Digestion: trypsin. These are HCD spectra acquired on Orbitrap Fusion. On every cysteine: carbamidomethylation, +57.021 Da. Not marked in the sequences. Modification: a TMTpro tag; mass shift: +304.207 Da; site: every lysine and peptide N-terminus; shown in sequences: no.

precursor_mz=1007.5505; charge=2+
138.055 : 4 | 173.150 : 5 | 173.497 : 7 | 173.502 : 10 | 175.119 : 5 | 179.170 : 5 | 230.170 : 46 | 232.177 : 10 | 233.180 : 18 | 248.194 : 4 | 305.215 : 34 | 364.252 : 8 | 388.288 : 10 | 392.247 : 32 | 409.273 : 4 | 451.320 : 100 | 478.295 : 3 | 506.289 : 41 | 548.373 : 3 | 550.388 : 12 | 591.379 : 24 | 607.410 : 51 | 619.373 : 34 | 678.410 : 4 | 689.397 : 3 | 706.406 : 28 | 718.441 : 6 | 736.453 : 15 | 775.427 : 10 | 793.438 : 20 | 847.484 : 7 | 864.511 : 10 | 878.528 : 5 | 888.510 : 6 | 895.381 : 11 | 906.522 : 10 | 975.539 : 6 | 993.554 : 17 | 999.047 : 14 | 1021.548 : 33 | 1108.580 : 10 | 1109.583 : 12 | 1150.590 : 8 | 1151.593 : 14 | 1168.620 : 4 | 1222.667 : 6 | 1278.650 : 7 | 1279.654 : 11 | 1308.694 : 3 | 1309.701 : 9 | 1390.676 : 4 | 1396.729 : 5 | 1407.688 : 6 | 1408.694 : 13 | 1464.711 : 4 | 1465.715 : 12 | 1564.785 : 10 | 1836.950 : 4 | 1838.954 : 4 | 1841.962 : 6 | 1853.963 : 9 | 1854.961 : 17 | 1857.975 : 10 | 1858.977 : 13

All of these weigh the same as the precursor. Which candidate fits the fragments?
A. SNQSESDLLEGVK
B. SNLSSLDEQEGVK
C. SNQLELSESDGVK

B, namely SNLSSLDEQEGVK.

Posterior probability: 0.99
Fragment assignments: 451.320 = y1, 550.388 = y2, 607.410 = y3, 736.453 = y4, 864.511 = y5, 993.554 = y6, 1108.580 = y7, 1308.694 = y9, 392.247 = b1, 506.289 = b2, 619.373 = b3, 706.406 = b4, 793.438 = b5, 906.522 = b6, 1021.548 = b7, 1150.590 = b8, 1278.650 = b9, 1407.688 = b10, 1464.711 = b11, 718.441 = y4-H2O, 847.484 = y5-NH3, 975.539 = y6-H2O, 775.427 = b5-H2O, 888.510 = b6-H2O, 1390.676 = b10-NH3, 364.252 = a1, 478.295 = a2, 591.379 = a3, 678.410 = a4, 878.528 = a6, 999.047 = parent-NH3++, 305.215 = intact tag, 1109.583 = y7 13C, 1279.654 = b9 13C